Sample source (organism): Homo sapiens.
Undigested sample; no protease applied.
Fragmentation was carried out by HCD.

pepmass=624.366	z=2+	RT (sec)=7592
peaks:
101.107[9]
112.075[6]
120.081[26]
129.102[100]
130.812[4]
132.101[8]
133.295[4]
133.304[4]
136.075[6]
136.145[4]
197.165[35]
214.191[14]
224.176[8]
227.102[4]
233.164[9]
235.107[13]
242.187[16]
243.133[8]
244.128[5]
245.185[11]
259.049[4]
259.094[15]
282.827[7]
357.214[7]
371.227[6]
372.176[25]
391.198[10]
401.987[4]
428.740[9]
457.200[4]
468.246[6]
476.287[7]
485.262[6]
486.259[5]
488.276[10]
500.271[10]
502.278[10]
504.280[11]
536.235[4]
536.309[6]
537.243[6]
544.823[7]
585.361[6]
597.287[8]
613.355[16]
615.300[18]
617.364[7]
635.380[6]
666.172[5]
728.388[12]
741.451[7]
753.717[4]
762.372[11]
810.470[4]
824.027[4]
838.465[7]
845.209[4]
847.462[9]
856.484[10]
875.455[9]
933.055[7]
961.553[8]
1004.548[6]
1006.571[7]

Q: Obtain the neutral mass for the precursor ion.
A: That works out to 1246.717 Da: (m/z − 1.00728) × 2.

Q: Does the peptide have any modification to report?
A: Modifications to report: none.

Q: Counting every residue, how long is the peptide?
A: It has 10 residues.

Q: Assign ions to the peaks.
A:
a1	101.107
immonium F	120.081
y1	132.101
a2	214.191
b2-H2O	224.176
b2	242.187
y2	245.185
internal-IKD	357.214
b3	371.227
internal-IEE	372.176
internal-KDF	391.198
b7++	428.740
internal-IEEI	485.262
internal-EIKD	486.259
b4	500.271
b8++	502.278
internal-IKDF	504.280
a5	585.361
b5	613.355
y5-H2O	617.364
y5	635.380
b6	741.451
b7-H2O	838.465
b7	856.484

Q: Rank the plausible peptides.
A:
#1 KIEEIKDFLL | 0.99

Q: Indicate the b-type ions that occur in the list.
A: b2, b3, b4, b5, b6, b7 and b8.

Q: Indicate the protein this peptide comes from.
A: Large ribosomal subunit protein eL38 (RPL38, P63173), residues 4 to 13.